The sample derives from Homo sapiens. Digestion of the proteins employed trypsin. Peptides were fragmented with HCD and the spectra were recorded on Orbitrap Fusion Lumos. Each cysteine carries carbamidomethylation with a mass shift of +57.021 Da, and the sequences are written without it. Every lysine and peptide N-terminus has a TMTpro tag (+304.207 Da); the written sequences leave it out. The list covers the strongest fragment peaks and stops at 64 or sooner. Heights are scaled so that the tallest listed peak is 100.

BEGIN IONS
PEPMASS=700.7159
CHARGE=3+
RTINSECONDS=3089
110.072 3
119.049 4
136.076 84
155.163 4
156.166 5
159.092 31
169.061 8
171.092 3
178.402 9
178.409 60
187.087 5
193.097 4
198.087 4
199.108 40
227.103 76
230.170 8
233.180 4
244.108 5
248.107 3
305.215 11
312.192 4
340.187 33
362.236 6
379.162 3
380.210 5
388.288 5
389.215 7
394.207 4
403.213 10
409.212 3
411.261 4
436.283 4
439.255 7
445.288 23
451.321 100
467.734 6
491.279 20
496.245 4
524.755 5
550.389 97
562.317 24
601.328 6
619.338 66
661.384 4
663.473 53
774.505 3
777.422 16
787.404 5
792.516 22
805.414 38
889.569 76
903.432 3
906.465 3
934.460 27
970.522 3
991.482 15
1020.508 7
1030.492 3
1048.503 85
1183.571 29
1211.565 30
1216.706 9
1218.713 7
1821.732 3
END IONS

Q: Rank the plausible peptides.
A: GEAGWEGGYPEIVK [99%]

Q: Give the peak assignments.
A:
136.076,imm(Y)
159.092,imm(W)
199.108,internal-PE-CO
227.103,internal-PE
244.108,internal-GW
305.215,cleaved tag
340.187,internal-PEI
362.236,b1
436.283,y5-H2O 2+
439.255,internal-PEIV
445.288,y5 2+
451.321,y1
491.279,b2
550.389,y2
562.317,b3
601.328,b4-H2O
619.338,b4
663.473,y3
774.505,y4-H2O
777.422,a5
787.404,b5-H2O
792.516,y4
805.414,b5
889.569,y5
906.465,a6
934.460,b6
991.482,b7
1020.508,a8
1030.492,b8-H2O
1048.503,b8
1183.571,a9
1211.565,b9